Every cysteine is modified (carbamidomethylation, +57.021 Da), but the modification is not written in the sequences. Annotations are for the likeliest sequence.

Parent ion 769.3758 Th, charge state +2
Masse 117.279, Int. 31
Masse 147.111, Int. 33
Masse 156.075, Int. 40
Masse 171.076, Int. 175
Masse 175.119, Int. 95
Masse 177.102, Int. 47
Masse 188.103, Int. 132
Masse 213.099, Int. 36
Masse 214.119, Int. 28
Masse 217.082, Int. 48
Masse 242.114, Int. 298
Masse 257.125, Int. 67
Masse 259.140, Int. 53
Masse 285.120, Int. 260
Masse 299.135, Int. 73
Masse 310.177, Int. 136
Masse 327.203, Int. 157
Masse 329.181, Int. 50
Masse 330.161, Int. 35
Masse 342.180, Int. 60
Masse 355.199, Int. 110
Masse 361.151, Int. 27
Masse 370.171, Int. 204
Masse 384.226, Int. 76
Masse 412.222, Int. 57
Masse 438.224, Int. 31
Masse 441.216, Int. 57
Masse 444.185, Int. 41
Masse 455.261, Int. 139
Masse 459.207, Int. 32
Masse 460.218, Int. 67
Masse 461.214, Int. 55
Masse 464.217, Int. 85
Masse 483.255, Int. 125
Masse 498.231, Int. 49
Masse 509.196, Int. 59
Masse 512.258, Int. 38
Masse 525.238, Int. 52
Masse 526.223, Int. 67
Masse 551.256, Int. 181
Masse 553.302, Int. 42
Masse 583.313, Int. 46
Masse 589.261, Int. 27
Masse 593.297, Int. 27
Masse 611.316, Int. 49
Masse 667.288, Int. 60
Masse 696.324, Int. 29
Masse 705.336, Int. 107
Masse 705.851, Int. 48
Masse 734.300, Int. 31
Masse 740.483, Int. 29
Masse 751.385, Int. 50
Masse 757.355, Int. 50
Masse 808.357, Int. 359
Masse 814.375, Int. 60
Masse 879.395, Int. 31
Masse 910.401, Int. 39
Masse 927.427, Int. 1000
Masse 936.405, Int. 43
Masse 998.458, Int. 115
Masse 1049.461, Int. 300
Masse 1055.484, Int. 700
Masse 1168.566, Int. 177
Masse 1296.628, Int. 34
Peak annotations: 927.427 y10, 1055.484 y12, 242.114 b3, 370.171 b5, 1168.566 y13, 171.076 internal-P(ox)G, 455.261 a6, 483.255 b6, 998.458 y11, 355.199 internal-P(ox)GAI, 705.336 y16^2+, 175.119 y1, 464.217 y10^2+, 299.135 b4, 814.375 y9, 461.214 y4, 757.355 y8, 611.316 b8, 444.185 y4-NH3, 910.401 y10-NH3, 1296.628 y15, 214.119 a3, 593.297 b8-H2O, 589.261 y6
Proposed peptides:
#1 GAP(ox)GAIGAP(ox)GPAGANGDR	fairly high
Formula: C62H100N22O24
Calculated mass: 1536.7281 Da
Precursor mass error: +5.8 ppm
Matched intensity: 56%
Backbone bonds with an ion: 12 of 17
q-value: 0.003
From protein: Collagen alpha-2(I) chain (COL1A2, P02465)
Taxon: Bos taurus

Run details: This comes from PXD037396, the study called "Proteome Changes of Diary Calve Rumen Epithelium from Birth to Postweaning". The sample derives from Bos taurus. Experimental condition: strain: Holstein; material: rumen epithelium. Proteins were proteolysed with trypsin. The measurements used Q Exactive HF as the mass spectrometer and HCD for fragmentation.